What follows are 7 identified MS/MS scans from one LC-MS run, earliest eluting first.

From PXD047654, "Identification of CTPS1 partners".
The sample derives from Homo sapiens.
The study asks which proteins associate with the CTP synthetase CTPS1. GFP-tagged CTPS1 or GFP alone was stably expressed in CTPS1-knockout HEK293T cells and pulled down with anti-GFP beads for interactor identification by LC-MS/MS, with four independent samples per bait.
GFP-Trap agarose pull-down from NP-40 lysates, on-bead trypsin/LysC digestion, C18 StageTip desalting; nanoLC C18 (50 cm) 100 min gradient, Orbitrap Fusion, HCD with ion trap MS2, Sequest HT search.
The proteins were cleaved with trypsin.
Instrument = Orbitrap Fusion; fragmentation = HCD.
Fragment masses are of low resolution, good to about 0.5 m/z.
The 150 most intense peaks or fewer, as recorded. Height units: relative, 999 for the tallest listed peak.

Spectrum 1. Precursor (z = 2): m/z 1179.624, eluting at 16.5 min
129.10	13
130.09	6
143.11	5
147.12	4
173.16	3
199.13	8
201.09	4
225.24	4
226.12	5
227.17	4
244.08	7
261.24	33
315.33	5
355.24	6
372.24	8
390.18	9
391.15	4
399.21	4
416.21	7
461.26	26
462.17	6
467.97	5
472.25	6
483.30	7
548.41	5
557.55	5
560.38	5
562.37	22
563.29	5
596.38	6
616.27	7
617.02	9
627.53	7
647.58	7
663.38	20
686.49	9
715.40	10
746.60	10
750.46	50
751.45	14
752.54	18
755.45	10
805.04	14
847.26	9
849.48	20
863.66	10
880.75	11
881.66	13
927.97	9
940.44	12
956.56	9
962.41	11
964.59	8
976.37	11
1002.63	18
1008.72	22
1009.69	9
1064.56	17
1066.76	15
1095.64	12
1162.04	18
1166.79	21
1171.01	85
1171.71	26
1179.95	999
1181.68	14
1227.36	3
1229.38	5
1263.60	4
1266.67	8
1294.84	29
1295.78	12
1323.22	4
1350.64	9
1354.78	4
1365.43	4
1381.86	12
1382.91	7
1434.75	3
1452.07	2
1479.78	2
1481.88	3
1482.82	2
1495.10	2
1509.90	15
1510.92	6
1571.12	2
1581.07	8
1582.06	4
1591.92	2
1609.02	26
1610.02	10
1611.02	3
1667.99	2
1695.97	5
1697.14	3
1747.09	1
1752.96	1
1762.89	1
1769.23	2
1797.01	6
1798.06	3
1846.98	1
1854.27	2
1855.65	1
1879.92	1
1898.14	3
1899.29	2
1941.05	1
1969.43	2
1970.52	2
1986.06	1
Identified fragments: y1 (147.12); y2 (261.24); y3 (390.18); y4 (461.26); y5 (562.37); y6 (663.38); y7 (750.46); y8 (849.48); y10 (1064.56); y12 (1263.60); y13 (1350.64); y18 2+ (1002.63); y19 2+ (1066.76); b3 (355.24); b4 (483.30); b5 (596.38); b6 (752.54); b7 (880.75); b8 (1008.72); b9 (1095.64); b10 (1166.79); b11 (1294.84); b12 (1381.86); b13 (1509.90); b13 2+ (755.45); b14 (1609.02); b14 2+ (805.04); b15 (1695.97); b16 (1797.01); b17 (1898.14); y1-H2O (129.10); y3-H2O (372.24); y18-H2O (1986.06); b7-NH3 (863.66); b14-NH3 (1591.92); a2 (199.13); a13 (1481.88); a15 (1667.99); p-H2O 2+ (1171.01); y4 isotope (462.17); y5 isotope (563.29); y7 isotope (751.45); b8 isotope (1009.69); b11 isotope (1295.78); b12 isotope (1382.91); b13 isotope (1510.92); b14 isotope (1610.02); b15 isotope (1697.14); b16 isotope (1798.06); b17 isotope (1899.29)
Possible identities:
1. LIQQLRQQSAQSQVSTTAENK (99%)
Explained intensity: 33%

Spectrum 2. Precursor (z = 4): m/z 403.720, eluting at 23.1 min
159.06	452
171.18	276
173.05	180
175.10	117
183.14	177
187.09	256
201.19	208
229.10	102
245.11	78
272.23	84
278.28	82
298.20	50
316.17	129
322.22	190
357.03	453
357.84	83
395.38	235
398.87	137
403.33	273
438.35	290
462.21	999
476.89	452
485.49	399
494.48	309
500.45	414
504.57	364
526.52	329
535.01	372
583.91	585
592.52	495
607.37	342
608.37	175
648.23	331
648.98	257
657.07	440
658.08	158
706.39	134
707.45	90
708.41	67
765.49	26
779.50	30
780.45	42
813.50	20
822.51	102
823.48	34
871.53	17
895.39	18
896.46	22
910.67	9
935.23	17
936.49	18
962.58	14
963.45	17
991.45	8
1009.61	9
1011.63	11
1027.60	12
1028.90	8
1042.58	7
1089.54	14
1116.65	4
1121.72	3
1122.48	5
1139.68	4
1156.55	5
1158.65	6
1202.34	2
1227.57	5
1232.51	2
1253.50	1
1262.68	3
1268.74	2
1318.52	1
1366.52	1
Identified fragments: y1 (175.10); y2 (272.23); y8 2+ (485.49); y9 2+ (535.01); y10 2+ (592.52); y10 3+ (395.38); y11 2+ (657.07); y11 3+ (438.35); y12 3+ (462.21); y13 3+ (500.45); b2 (229.10); b6 2+ (322.22); b8 (813.50); a2 (201.19); y9 3+ or y5 2+ (357.03)
Possible identities:
1. LDAEDVIGSRRQPR (99%)
Explained intensity: 44%

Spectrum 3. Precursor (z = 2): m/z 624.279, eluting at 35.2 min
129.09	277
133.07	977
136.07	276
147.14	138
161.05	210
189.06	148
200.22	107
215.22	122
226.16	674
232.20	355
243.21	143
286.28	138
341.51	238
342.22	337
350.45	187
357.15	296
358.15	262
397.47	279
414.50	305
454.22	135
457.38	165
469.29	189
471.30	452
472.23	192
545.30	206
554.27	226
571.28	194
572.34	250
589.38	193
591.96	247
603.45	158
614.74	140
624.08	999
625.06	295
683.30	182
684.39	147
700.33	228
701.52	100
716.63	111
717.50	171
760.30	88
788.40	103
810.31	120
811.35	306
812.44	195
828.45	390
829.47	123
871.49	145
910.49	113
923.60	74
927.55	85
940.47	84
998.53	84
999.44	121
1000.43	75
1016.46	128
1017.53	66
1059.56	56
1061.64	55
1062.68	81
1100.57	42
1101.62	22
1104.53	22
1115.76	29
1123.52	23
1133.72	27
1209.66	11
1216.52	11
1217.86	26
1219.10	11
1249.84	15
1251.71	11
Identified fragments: y1 (133.07); y2 (232.20); y5 (589.38); y9 (1059.56); b2 (189.06); b3 (286.28); b5 (545.30); b7 (760.30); b9 (1016.46); b10 (1115.76); y2-NH3 (215.22); y3-H2O (342.22); y4-NH3 (471.30); y5-NH3 (572.34); b8-NH3 (871.49); b9-H2O (998.53); b9-NH3 (999.44); a2 (161.05); y4-NH3 isotope (472.23); b9-NH3 isotope (1000.43); b9 isotope (1017.53)
Possible identities:
1. GMPQMNTQQVN (99%)
Explained intensity: 33%

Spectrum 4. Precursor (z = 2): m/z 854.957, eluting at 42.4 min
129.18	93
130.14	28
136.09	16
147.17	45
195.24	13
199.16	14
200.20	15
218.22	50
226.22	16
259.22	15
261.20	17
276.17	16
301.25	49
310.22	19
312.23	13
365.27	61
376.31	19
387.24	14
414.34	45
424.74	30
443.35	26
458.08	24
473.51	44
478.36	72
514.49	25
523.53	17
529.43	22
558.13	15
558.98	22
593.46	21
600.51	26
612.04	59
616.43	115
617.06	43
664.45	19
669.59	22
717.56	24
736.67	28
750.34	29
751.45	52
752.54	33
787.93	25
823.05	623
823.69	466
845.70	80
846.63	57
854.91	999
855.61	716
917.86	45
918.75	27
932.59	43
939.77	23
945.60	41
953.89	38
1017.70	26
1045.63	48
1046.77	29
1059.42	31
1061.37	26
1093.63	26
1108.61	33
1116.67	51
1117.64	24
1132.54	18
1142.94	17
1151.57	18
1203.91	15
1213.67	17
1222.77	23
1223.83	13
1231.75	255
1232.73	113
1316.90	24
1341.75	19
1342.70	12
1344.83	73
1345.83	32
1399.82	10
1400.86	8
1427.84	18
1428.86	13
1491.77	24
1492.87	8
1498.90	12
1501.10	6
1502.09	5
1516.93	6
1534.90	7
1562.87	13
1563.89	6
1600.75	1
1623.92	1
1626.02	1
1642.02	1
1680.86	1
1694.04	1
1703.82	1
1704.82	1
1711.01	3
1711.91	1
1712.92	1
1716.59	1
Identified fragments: y1 (147.17); y2 (218.22); y3 (365.27); y4 (478.36); y5 (593.46); y6 (664.45); y11 (1093.63); b2 (276.17); b5 (616.43); b9 (932.59); b10 (1045.63); b11 (1116.67); b12 (1231.75); b13 (1344.83); b14 (1491.77); b15 (1562.87); y1-H2O (129.18); y2-H2O (200.20); b2-NH3 (259.22); b3-H2O (414.34); b12-H2O (1213.67); a10 (1017.70); a13 (1316.90); b10 isotope (1046.77); b11 isotope (1117.64); b12 isotope (1232.73); b13 isotope (1345.83); b14 isotope (1492.87); b15 isotope (1563.89)
Possible identities:
1. FQRAITGASLADIM(+15.99)AK (99%)
Explained intensity: 25%

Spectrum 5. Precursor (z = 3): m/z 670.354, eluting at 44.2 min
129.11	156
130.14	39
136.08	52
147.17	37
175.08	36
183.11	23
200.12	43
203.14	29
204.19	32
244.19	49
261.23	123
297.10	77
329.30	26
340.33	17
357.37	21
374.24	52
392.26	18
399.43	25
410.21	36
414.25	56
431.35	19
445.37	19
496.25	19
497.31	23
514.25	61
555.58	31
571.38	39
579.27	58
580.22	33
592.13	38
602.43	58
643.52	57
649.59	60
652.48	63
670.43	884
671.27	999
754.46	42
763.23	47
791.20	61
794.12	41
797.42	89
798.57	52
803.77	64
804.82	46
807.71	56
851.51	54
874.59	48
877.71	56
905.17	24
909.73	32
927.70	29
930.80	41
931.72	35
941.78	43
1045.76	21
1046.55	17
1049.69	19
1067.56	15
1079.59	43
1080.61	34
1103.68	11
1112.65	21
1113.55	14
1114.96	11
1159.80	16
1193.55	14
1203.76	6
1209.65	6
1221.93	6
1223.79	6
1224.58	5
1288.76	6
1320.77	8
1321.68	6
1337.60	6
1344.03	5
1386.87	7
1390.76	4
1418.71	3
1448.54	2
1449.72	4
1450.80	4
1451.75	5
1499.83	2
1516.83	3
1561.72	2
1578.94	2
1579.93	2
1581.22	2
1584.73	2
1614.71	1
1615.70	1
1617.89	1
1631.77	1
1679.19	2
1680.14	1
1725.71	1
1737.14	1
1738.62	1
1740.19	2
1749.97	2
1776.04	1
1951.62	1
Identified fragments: y1 (147.17); y2 (204.19); y4 (414.25); y9 (1045.76); y12 (1450.80); y13 (1579.93); b2 (200.12); b7 (851.51); b9 (1079.59); b11 (1320.77); y1-H2O (129.11); b2-NH3 (183.11); imm(Y) (136.08); b9 isotope (1080.61); b11 isotope (1321.68)
Possible identities:
1. KAMVEYEIDLQKM(+15.99)PLGK (99%)
Explained intensity: 12%

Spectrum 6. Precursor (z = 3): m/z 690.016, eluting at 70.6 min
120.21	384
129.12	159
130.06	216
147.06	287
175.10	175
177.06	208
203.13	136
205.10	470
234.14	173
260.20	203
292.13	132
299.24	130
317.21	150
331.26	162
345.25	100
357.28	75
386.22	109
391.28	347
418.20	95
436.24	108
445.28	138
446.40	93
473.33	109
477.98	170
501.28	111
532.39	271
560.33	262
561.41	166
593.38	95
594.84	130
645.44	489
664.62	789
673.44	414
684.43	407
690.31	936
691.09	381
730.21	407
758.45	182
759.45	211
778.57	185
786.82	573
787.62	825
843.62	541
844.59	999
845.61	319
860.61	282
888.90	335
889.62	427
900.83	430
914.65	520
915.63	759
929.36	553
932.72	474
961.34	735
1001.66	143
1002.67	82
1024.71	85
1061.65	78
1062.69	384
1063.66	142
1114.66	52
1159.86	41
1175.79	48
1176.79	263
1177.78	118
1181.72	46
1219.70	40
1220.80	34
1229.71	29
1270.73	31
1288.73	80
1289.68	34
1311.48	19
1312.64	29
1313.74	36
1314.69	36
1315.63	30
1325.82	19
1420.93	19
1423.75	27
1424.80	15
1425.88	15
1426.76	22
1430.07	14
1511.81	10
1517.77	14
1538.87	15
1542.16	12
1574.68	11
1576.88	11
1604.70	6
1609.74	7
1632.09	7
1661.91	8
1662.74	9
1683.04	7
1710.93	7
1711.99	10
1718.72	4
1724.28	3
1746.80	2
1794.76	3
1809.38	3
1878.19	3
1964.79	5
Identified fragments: y1 (147.06); y2 (260.20); y3 (331.26); y4 (445.28); y5 (532.39); y6 (645.44); y7 (758.45); y9 (1001.66); y9 2+ (501.28); y10 (1114.66); y11 (1270.73); y12 2+ (664.62); y13 2+ (730.21); y14 2+ (786.82); y16 2+ (888.90); y17 2+ (932.72); b2 (205.10); b3 (292.13); b4 2+ (175.10); b9 2+ (477.98); b11 (1181.72); b13 (1423.75); y1-H2O (129.12); y1-NH3 (130.06); a2 (177.06); y16 3+ or b6-NH3 (593.38); y15 2+ or b16-H2O 2+ (860.61); y18 2+ or b18 2+ (961.34); p-H2O 3+ (684.43); imm(F) (120.21); y9 isotope (1002.67); b13 isotope (1424.80)
Possible identities:
1. FGSGM(+15.99)NMGRINEILSNALK (98%)
Explained intensity: 42%

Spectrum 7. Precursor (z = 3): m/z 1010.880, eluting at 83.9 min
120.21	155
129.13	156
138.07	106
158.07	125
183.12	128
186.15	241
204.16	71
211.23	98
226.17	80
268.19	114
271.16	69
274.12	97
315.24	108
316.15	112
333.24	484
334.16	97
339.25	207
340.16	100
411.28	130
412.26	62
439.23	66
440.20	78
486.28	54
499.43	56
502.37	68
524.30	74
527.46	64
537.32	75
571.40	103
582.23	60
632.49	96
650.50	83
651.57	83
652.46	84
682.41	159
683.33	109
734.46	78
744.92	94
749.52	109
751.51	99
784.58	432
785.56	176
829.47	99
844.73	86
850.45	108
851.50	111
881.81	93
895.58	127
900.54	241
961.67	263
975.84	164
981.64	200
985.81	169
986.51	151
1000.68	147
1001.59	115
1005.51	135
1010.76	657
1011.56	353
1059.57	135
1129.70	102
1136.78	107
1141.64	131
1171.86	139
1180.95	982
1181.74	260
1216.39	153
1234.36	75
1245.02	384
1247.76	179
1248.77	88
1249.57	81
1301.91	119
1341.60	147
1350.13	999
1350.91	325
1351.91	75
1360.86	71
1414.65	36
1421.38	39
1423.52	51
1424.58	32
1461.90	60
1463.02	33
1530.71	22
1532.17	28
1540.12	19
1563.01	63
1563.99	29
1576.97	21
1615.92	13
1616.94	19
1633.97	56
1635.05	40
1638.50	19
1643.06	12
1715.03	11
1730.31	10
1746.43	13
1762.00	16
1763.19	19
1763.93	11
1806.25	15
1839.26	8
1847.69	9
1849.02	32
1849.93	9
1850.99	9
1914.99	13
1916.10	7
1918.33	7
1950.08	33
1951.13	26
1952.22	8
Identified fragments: y4 (502.37); y7 (784.58); y9 (1059.57); y11 (1247.76); y12 (1360.86); y13 (1461.90); y14 (1563.01); y15 (1633.97); y16 (1762.00); y16 2+ (881.81); y17 (1849.02); y18 (1950.08); y18 2+ (975.84); y22 2+ (1180.95); y23 2+ (1216.39); y24 2+ (1245.02); y26 2+ (1350.13); y26 3+ (900.54); y27 2+ (1423.52); b2 (186.15); b3 (333.24); b20 2+ (986.51); y1-H2O (129.13); y8-NH3 (895.58); y22-H2O 2+ (1171.86); b3-H2O (315.24); b3-NH3 (316.15); b8-NH3 (751.51); b9-H2O (851.50); a2 (158.07); imm(F) (120.21); y11 isotope (1248.77); y13 isotope (1463.02); y14 isotope (1563.99); y15 isotope (1635.05); y16 isotope (1763.19); y17 isotope (1849.93); y18 isotope (1951.13)
Possible identities:
1. NAFPLGAPTLVTSQATTLSTFQPANKLNK (99%)
Explained intensity: 47%